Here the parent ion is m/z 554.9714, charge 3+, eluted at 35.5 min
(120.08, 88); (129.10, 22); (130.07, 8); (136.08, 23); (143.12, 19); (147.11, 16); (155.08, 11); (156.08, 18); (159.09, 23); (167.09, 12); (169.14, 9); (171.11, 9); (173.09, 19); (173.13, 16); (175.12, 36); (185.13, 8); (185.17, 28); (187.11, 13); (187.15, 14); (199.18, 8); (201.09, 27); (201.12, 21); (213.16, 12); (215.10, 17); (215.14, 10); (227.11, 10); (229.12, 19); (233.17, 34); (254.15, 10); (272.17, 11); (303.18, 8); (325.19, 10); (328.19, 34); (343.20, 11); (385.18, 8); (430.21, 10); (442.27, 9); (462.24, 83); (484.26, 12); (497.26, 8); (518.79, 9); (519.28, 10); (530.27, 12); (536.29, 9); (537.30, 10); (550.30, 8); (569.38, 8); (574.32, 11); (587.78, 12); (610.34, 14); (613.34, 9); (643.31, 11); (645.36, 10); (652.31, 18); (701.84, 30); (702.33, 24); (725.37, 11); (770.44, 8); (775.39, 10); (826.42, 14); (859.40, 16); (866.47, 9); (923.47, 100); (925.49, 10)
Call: EAVLDVIPTDIH(+57.02)QR
Probability correct: 0.90
Runners-up: -
Mods: carbamidomethylation on H12; Monoisotopic mass: 1661.8737 Da; Mass error: +11.2 ppm; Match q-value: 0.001; Protein match: Fructose-1,6-bisphosphatase 1 (FBP1, P09467); Protein positions: 301-314; Species: Homo sapiens; Precursor neutral mass: 1661.892 Da; Order not shown by the fragments: E1-A2, V3-V6
Fragment assignments:
y1+ +R 175.12
y2+ +Q 303.18
y3+ +H(+57.02) 497.26
y4+ +I 610.34
y5+ +D 725.37
y6+ +T 826.42
y7+ +P 923.47
y7++ 462.24
y8++ +I 518.79
b2+ +EA 201.09
a2+ 173.09
int(VLD) 328.19

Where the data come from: organism=Homo sapiens. Sample conditions: material: kidney biopsy, formalin-fixed paraffin-embedded; clinical group: focal segmental glomerulosclerosis (children). Digestion protease: trypsin. The fragmentation method was HCD, and the measurements were made on Q Exactive HF.